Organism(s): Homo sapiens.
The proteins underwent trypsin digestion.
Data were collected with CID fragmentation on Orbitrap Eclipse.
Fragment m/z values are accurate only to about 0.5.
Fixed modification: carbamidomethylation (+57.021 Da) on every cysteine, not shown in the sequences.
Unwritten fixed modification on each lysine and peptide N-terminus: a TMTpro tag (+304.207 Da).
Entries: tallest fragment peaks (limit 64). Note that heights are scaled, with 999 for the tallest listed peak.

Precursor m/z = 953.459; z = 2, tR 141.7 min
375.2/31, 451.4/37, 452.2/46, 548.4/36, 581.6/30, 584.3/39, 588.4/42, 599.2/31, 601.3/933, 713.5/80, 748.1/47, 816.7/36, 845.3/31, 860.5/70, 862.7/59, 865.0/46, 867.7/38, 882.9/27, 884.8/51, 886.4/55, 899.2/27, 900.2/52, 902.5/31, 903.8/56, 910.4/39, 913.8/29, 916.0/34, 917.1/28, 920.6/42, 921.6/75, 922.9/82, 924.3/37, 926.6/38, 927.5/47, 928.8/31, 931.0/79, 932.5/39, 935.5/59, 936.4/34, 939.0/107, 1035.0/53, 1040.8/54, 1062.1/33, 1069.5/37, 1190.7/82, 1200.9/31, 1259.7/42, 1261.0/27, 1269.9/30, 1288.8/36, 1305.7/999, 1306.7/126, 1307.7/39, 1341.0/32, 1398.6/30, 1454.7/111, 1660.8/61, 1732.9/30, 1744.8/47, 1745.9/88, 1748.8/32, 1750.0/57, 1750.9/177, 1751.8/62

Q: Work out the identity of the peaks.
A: b8 = 1305.7; y5 = 601.3; b8 isotope = 1306.7; y12 = 1454.7; b7 = 1190.7; b3 = 713.5; b4 = 860.5; b11 = 1660.8; b1 = 452.2; y5-NH3 = 584.3; b8-NH3 = 1288.8; y3 = 375.2

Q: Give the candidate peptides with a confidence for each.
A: FFNFCGLDPEEAR
Est. probability: 0.99
Alternatives: nothing close